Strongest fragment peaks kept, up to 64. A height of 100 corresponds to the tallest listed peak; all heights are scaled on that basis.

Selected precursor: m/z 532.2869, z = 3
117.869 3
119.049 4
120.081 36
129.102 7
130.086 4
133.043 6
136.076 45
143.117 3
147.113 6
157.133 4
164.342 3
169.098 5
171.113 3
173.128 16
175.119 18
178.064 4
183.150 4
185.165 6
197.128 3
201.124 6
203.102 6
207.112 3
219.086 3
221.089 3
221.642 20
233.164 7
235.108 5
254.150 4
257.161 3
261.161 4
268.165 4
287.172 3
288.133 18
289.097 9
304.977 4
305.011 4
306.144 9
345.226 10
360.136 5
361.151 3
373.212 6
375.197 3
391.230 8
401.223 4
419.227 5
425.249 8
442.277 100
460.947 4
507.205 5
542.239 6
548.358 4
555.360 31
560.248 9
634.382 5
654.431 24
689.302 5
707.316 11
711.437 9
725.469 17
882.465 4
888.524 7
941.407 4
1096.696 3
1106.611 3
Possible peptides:
1) SLC[Carbamidomethyl]QAFYAVLPAVR (almost certain, 99%)
Elemental formula: C73H115N19O19S; Precursor error: +3.2 ppm; Explained intensity: 72%; Bonds covered: 10 of 13; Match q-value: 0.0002; Observed mass: 1593.839 Da
Marked peaks:
y(1): 175.12
y(3): 345.23
y(4): 442.28
y(4)^2: 221.64
y(5): 555.36
y(6): 654.43
y(7): 725.47
y(8): 888.52
b(2): 201.12
b(3): 361.15
b(5): 560.25
b(6): 707.32
b(8): 941.41
y(2)-NH3: 257.16
y(4)-NH3: 425.25
b(5)-H2O: 542.24
b(6)-H2O: 689.30
a(2): 173.13
internal AV-CO: 143.12
internal PA: 169.10
internal AV: 171.11
internal YA-CO: 207.11
internal YA: 235.11
internal PAV: 268.17
internal C[Carbamidomethyl]Q: 289.10
internal C[Carbamidomethyl]QA: 360.14
internal C[Carbamidomethyl]QAF: 507.21
F immonium: 120.08
C(cam) immonium: 133.04
Y immonium: 136.08

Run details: Proteolysis was carried out with trypsin. Instrument: Q Exactive HF-X, HCD.